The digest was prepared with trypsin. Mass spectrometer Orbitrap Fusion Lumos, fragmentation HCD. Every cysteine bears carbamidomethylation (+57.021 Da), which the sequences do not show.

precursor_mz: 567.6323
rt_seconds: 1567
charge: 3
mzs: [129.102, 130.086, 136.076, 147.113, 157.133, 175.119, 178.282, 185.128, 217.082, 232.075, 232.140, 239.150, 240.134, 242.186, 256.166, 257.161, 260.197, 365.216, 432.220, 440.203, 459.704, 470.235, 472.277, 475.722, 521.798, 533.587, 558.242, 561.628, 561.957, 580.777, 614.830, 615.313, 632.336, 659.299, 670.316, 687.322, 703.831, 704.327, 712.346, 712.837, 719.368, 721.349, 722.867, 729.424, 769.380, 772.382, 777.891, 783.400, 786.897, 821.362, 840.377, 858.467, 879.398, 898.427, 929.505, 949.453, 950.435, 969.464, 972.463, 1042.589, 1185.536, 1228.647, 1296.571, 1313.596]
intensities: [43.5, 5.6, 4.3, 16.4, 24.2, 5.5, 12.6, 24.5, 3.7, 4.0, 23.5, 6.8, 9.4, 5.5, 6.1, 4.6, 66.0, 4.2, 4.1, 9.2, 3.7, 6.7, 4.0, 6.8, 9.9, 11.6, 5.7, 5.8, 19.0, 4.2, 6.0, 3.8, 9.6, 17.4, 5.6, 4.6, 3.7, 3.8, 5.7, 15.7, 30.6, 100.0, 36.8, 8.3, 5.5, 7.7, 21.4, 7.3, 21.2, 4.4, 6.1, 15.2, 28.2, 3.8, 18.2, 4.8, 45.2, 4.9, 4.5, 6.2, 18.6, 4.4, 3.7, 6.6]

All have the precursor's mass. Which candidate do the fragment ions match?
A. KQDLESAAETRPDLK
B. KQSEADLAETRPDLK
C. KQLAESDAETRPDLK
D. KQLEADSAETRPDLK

The answer is B. The matched b and y ions number 15 for A, 20 for B, 15 for C and 15 for D.

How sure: firm
Interpreted peaks: 129.102 y1-18; 130.086 y1-17; 147.113 y1; 157.133 int(LA-28); 185.128 int(LA); 217.082 int(SE); 239.150 b2-18; 240.134 b2-17; 242.186 y2-18; 257.161 b2; 260.197 y2; 365.216 y6^2; 470.235 int(TRPD); 472.277 y4; 521.798 y9^2; 561.628 parent-18^3; 561.957 parent-17^3; 614.830 y11^2; 615.313 b11^2; 659.299 b6; 712.346 b13-18^2; 712.837 b13-17^2; 721.349 b13^2; 722.867 y13^2; 729.424 y6; 769.380 b14-17^2; 772.382 b7; 777.891 b14^2; 786.897 y14^2; 858.467 y7; 929.505 y8; 972.463 b9; 1042.589 y9; 1228.647 y11